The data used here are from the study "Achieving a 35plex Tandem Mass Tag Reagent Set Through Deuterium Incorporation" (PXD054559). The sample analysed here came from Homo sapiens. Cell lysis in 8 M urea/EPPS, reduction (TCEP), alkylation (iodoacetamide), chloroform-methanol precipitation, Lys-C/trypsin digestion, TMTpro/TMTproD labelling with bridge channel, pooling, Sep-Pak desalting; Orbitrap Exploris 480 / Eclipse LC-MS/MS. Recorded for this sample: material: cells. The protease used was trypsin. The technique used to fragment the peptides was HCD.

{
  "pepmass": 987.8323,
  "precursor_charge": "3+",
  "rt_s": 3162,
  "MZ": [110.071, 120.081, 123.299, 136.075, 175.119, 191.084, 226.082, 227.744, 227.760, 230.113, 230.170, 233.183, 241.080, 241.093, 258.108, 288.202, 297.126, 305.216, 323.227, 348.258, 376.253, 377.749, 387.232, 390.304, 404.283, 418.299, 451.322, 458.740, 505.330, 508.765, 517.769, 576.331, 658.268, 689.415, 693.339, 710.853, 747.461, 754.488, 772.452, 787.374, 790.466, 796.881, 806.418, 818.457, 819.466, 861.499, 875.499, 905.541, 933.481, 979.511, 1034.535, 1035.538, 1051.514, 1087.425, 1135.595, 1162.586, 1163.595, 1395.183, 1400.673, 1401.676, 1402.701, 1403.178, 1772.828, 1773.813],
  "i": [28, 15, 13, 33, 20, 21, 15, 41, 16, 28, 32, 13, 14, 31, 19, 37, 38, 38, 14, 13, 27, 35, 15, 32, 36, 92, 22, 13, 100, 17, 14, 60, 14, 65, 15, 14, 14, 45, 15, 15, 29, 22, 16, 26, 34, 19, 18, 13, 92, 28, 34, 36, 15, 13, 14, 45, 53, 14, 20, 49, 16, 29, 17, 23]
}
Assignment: [TMTpro]-AAELTATQVEEEEEEEDFRK[TMTpro]
Conf.: 90%
Modified residues: a TMTpro tag on the N-terminus and a TMTpro tag on K20; Formula: C114[13C]14H203N27[15N]4O48; Calculated monoisotopic mass: 2960.4748 Da; Mass error: +0.1 ppm; Matched intensity: 23%; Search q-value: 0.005; Source protein: WD repeat and HMG-box DNA-binding protein 1 (WDHD1, O75717); Location: 820-839; Protein's organism: Homo sapiens
Annotation: Imm-F = 120.081, whole tag = 305.216, a1 = 348.258, b1 = 376.253, y3(2+) = 377.749, y1 = 451.322, b3 = 576.331, b4 = 689.415, y8(2+) = 693.339, y3 = 754.488, b5-H2O = 772.452, b5 = 790.466, b6 = 861.499, y11 = 1772.828